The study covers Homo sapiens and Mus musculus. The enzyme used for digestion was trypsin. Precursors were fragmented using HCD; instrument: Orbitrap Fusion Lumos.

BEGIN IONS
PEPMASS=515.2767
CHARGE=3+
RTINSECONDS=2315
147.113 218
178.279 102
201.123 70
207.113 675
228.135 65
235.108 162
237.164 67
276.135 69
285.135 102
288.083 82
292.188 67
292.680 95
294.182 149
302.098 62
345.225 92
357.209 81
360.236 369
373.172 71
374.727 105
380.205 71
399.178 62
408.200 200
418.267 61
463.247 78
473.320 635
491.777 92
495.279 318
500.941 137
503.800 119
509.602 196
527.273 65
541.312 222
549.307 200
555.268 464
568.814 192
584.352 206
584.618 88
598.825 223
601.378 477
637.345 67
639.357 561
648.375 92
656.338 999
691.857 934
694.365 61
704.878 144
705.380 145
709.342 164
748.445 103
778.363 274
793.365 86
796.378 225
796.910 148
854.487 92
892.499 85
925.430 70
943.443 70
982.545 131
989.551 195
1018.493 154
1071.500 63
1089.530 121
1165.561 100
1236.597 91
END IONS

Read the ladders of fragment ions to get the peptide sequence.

The precursor appears at m/z 515.2767 with charge 3+; its neutral mass is 1542.808 Da.

For the y series, read from the C-terminus and start from water plus a proton (19.018):
y1 147.113: +128.095 = K
y3 360.236: +213.123 = a gap that may be G + R, or N + V (this step gives no order)
y4 473.320: +113.084 = L/I
y5 601.378: +128.058 = Q
y6 748.445: +147.067 = F
y8 892.499: +144.054 = a gap that may be G + S (this step gives no order)
y9 989.551: +97.052 = P
From the final y ion to the full peptide (MH+): 554.26 = unidentified residues

b ladder as read from the N-terminus, with a proton (1.007) as the base:
b ion 408.200: +407.193 = unidentified residues
b ion 555.268: +147.068 = F
b ion 709.342: +154.074 = a gap that may be G + P (this step gives no order)
b ion 796.378: +87.036 = S
b ion 943.443: +147.065 = F
b ion 1071.500: +128.057 = Q

From b 709.342, y 892.499 and the neutral mass: 57.02 = G

Partial sequence: (407.193 Da)FPGSFQL(213.123 Da)K. Leu and Ile weigh the same, so both are written L.

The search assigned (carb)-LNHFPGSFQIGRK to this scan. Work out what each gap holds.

(carb)-LNH weighs 407.192, for the gap of 407.193.
GR weighs 213.123, for the gap of 213.123.
Whole peptide: calculated 1542.806 Da, measured 1542.808.

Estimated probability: 85%
Peak labels: [(207.113, "SF-28 internal"), (473.320, "y4"), (601.378, "y5"), (555.268, "b4"), (360.236, "y3"), (495.279, "y9^2"), (778.363, "b7-18"), (796.378, "b7"), (147.113, "y1"), (584.352, "y5-17"), (408.200, "b3"), (509.602, "precursor-17^3"), (989.551, "y9"), (568.814, "y10^2"), (709.342, "b6"), (235.108, "SF internal"), (374.727, "y6^2"), (748.445, "y6"), (285.135, "HF internal"), (292.680, "y5-17^2"), (892.499, "y8"), (463.247, "y12^3"), (380.205, "a3"), (943.443, "b8"), (925.430, "b8-18"), (276.135, "FQ internal"), (637.345, "y11^2"), (237.164, "y4^2"), (527.273, "a4"), (1071.500, "b9"), (399.178, "NHF internal"), (694.365, "y12^2")]